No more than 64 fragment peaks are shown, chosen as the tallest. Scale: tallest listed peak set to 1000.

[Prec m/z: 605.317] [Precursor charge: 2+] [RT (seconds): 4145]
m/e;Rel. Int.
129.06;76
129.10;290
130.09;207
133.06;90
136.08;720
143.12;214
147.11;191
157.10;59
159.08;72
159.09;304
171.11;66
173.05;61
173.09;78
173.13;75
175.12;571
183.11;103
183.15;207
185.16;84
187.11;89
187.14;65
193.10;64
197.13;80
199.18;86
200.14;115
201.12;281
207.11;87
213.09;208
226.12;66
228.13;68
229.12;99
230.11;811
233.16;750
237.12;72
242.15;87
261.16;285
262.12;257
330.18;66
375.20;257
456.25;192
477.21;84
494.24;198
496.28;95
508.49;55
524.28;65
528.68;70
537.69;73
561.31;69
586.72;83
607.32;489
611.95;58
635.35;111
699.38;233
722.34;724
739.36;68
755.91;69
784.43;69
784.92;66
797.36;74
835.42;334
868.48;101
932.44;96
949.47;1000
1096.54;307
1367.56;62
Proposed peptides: {"IFNLDLFD(cam)R": "leaning, 75%"}
Precursor neutral mass: 1208.619 Da
Peaks accounted for: y1+ +R at 175.12, y3+ +FD(cam) at 494.24, y4+ +L at 607.32, y5+ +D at 722.34, y6+ +L at 835.42, y7+ +N at 949.47, y8+ +F at 1096.54, b2+ +IF at 261.16, b3+ +N at 375.20, y3-NH3+ at 477.21, y7-NH3+ at 932.44, a2+ at 233.16, NL-CO internal at 200.14, LD-CO internal at 201.12, NL internal at 228.13, LD internal at 229.12, FN internal at 262.12

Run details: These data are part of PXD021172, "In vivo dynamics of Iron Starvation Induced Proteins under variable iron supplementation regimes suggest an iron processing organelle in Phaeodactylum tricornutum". Sample origin: Phaeodactylum tricornutum. Experimental condition: material: cells. The digest was prepared with trypsin. The data come from Q Exactive Plus.